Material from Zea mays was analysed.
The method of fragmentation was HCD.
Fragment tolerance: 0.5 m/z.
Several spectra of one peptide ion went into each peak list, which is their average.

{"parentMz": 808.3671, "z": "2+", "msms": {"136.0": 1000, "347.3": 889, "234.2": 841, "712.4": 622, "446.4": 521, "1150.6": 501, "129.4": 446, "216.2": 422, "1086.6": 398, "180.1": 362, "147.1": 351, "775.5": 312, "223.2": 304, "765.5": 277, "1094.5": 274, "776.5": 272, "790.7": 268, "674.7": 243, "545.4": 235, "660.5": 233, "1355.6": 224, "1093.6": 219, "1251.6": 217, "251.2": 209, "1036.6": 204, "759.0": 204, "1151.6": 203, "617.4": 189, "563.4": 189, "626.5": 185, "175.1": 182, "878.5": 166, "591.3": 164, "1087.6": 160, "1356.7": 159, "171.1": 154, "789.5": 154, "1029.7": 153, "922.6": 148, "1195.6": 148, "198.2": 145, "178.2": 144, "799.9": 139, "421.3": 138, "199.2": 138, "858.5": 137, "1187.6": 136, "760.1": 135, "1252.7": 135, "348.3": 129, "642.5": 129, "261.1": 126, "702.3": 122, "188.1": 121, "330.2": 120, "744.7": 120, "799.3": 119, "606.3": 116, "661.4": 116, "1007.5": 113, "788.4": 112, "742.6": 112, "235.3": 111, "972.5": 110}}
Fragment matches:
- 147.1: y(1) +K
- 234.2: y(2) +S
- 347.3: y(3) +L
- 446.4: y(4) +V
- 545.4: y(5) +V
- 660.5: y(6) +D
- 775.5: y(7) +D
- 922.6: y(8) +M[Oxidation]
- 1036.6: y(9) +N
- 1093.6: y(10) +G
- 1150.6: y(11) +G
- 1251.6: y(12) +T
- 626.5: y(12) 2+
- 251.2: b(2) +YS
- 216.2: y(2)-H2O
- 642.5: y(6)-H2O
- 563.4: b(6)-NH3
- 223.2: a(2)
- 799.3: precursor-H2O 2+
- 661.4: y(6) iso1
- 1151.6: y(11) iso1
- 1252.7: y(12) iso1
Assignment: YSNTGGNM[Oxidation]DDVVLSK (99%)
PTMs: oxidation on M8
Molecular formula: C66H106N18O27S
Calculated monoisotopic mass: 1614.7196 Da
Share of listed intensity explained: 43%
Cleavages seen: 13 of 14